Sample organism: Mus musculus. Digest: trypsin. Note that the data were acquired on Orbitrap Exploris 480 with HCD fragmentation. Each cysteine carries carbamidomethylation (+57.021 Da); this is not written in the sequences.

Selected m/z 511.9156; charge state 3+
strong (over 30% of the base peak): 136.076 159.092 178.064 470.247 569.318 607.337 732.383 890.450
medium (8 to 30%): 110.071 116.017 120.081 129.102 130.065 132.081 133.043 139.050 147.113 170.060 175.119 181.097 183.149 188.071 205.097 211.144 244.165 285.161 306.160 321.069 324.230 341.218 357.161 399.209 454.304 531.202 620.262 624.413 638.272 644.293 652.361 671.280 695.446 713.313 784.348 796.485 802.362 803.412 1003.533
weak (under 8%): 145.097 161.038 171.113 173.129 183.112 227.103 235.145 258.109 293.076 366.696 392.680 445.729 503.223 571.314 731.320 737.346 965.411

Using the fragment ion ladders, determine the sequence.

Precursor m/z 511.9156, charge 3+, neutral mass 1532.725 Da.

y series read C-terminus first; origin at water plus a proton (19.018):
y1 175.119: +156.101 = R
y3 399.209: +224.090 = a gap (could be H + S, in either order)
y4 470.247: +71.038 = A
y5 569.318: +99.071 = V
y6 732.383: +163.065 = Y
y7 803.412: +71.029 = A
y8 890.450: +87.038 = S
y9 1003.533: +113.083 = L/I
What is left from the last y ion to MH+: 530.20 = a gap (residues unknown)

Beginning at a proton (1.007), read the b ions from the N-terminus:
b2 321.069: +320.062 = possibly C(+57.02) + C(+57.02)
b4 531.202: +210.133 = a gap (could be L/I + P, in either order)
b5 644.293: +113.091 = L/I
b6 731.320: +87.027 = S
b7 802.362: +71.042 = A
b8 965.411: +163.049 = Y

Partial sequence: (320.062 Da)(210.133 Da)LSAYVA(224.090 Da)R. Mass does not tell L from I, so L stands for either.

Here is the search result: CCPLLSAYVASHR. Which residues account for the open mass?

320.062: C(+57.02)C(+57.02), 320.061 by calculation
210.133: PL, 210.137 by calculation
224.090: SH, 224.091 by calculation
Whole peptide: calculated 1532.723 Da, measured 1532.725.

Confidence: 0.99
Interpreted peaks: {"H immonium": 110.071, "a1": 133.043, "Y immonium": 136.076, "int(VA)": 171.113, "y1": 175.119, "int(PL-CO)": 183.149, "int(PL)": 211.144, "y5 2+": 285.161, "a2": 293.076, "b2": 321.069, "int(PLL)": 324.230, "y6 2+": 366.696, "y3": 399.209, "y8 2+": 445.729, "y4": 470.247, "b4": 531.202, "y5": 569.318, "y11 2+": 607.337, "b5": 644.293, "b6-H2O": 713.313, "b6": 731.320, "y6": 732.383, "b7-H2O": 784.348, "b7": 802.362, "y7": 803.412, "y8": 890.450, "b8": 965.411, "y9": 1003.533}
Probably mixed in: MHGGGPTVTAGLPLPK, 3+, precursor 511.61. Ions: y1 147.113, y2 244.165, y4 454.304, y6 624.413, b7 638.272, y7 695.446